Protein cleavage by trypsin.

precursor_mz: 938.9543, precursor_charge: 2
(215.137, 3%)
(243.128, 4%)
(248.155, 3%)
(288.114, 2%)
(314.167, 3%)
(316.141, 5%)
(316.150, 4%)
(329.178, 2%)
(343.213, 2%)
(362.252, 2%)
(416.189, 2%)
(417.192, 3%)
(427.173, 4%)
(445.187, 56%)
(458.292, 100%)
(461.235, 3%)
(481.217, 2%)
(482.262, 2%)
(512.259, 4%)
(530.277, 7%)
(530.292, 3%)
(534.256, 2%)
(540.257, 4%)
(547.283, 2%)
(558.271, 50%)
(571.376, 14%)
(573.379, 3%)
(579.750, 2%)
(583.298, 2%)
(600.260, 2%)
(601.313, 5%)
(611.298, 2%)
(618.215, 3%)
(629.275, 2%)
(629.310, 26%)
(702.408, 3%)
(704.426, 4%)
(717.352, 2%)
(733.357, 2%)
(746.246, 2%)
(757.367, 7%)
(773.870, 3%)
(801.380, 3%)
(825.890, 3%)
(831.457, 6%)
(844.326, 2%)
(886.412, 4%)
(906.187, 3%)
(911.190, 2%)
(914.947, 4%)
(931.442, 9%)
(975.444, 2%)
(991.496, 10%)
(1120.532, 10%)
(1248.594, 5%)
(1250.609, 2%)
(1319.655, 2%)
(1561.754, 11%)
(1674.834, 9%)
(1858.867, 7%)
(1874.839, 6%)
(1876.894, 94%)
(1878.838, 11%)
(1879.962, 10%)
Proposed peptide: SDIEIAQEC(cam)EMLPITK
Probability correct: 99%
PTMs: carbamidomethylation on C9 | Theoretical neutral mass: 1875.8958 Da | Mass error: -0.9 ppm | Share of listed intensity explained: 76% | Precursor neutral mass: 1875.894 Da
Matched peaks: 248.16 y2, 458.29 y4, 571.38 y5, 702.41 y6, 831.46 y7, 991.50 y8, 1120.53 y9, 1248.59 y10, 1561.75 y13, 1674.83 y14, 316.15 b3, 445.19 b4, 558.27 b5, 629.31 b6, 757.37 b7, 886.41 b8, 427.17 b4-18, 540.26 b5-18, 611.30 b6-18, 530.28 a5, 601.31 a6, 1876.89 precursor, 215.14 internal IT, 314.17 internal EIA